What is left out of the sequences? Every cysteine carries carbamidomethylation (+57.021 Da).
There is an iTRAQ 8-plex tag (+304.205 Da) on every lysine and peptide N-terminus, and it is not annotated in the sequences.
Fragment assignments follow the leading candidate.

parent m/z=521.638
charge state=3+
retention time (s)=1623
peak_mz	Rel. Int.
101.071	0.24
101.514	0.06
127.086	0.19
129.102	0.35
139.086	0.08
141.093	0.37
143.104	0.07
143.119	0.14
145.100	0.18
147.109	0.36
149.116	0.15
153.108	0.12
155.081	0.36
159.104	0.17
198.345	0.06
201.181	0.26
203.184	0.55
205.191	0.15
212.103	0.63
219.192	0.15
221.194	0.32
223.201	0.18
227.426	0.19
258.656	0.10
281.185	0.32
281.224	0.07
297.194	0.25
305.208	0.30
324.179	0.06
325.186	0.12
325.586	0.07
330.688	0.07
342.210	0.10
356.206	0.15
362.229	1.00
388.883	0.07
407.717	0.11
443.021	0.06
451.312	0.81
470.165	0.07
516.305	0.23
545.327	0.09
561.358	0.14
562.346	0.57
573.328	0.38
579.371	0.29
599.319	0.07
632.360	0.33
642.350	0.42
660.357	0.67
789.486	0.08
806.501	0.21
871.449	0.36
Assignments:
  451.312 y1 +K
  579.371 y2 +Q
  806.501 y5 +GGL
  362.229 b1 +G
  516.305 b3 +PG
  573.328 b4 +G
  660.357 b5 +S
  871.449 b8 +PGG
  561.358 y2-H2O
  562.346 y2-NH3
  789.486 y5-NH3
  642.350 b5-H2O
  545.327 a4
  632.360 a5
  212.103 int PGG
  325.186 int PGGL
  101.071 Q immonium
  305.208 intact tag
Shortlist:
#1 GPGGSPGGLQK (99%)
Molecular formula: C54[13C]14H115N19[15N]2O20 | Monoisotopic mass: 1561.9038 Da | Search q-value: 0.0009 | Measured neutral mass: 1561.892 Da

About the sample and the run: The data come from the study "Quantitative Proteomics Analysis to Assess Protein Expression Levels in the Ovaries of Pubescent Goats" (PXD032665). The sample was obtained from Capra hircus. Sample conditions: strain: Anhui white goat; material: ovary; itraq mix: prepubertal and pubertal ovaries. The sample was digested using trypsin. Instrument of acquisition: Q Exactive HF.